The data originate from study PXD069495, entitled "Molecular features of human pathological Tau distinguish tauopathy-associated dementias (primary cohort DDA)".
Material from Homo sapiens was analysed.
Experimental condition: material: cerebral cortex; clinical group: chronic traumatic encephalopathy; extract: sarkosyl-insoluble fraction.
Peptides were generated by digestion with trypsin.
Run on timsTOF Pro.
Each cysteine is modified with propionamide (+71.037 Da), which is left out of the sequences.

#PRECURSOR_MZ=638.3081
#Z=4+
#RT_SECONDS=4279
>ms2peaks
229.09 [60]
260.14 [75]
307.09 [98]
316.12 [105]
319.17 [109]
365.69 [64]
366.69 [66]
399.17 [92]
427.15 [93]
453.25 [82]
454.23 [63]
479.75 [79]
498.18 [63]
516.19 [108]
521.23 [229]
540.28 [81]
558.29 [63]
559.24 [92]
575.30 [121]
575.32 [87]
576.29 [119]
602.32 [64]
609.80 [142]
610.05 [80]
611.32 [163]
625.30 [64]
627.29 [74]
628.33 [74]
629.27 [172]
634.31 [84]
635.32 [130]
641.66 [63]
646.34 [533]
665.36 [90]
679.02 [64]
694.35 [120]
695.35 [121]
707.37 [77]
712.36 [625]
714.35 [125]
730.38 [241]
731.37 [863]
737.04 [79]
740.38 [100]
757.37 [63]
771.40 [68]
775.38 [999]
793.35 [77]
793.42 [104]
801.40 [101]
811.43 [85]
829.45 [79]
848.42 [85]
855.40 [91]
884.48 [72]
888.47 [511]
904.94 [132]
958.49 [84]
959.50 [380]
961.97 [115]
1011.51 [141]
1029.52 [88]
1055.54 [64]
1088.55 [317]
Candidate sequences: {"DPECLLVATDRDPWHPLSDGSR": 0.90}
PTMs: only the fixed ones; Elemental formula: C109H168N32O37S; Monoisotopic mass: 2549.1969 Da; Precursor mass error: +2.5 ppm; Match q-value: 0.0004; From protein: Chronophin (PDXP, Q96GD0); Protein positions: 168-189
Peak labels:
319.17: y3+
521.23: y5+
576.29: y10++
629.27: b5+
634.31: y6+
679.02: y18+++
714.35: y7-NH3+
731.37: y7+
737.04: y19+++
855.40: y15++
904.94: y16++